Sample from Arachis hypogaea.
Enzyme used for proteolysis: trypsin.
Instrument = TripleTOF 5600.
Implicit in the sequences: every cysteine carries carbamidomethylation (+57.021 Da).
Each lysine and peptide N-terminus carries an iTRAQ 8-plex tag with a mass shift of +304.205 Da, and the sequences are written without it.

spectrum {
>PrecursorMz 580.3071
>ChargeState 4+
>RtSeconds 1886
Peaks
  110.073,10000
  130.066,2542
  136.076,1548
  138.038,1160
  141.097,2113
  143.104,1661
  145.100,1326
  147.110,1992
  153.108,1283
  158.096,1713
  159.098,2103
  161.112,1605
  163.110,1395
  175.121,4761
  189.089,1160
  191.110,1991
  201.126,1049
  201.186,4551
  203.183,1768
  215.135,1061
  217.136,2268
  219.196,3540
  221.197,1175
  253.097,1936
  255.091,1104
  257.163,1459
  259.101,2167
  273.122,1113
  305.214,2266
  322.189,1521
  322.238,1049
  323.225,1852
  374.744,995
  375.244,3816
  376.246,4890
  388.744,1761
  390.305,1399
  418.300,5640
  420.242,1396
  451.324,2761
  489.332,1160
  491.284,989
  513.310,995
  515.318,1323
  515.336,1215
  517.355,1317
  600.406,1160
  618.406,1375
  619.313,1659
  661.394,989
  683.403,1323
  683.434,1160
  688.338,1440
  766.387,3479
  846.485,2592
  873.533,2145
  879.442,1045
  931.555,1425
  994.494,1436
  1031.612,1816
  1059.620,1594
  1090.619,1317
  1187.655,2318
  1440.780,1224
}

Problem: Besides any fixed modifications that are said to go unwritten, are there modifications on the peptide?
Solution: None to report.

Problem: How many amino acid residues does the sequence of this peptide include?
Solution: Length: 16 residues.

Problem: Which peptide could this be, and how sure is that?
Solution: ARPFPWQHDLFEDSLR
Confidence in the match: very strong
Close rivals: none found

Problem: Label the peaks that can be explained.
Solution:
110.073	Imm-H
376.246	b1
175.121	y1
375.244	y3
766.387	y6
1187.655	b7
305.214	intact tag
873.533	b5
1031.612	a6
388.744	b4++
158.096	y1-NH3
619.313	y5
1059.620	b6
994.494	y8
515.318	b2-NH3
879.442	y7

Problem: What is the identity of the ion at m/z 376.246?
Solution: At m/z 376.246: b1, corresponding to the first residue (A), charge 1+.

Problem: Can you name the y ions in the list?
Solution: y1, y3, y5, y6, y7 and y8.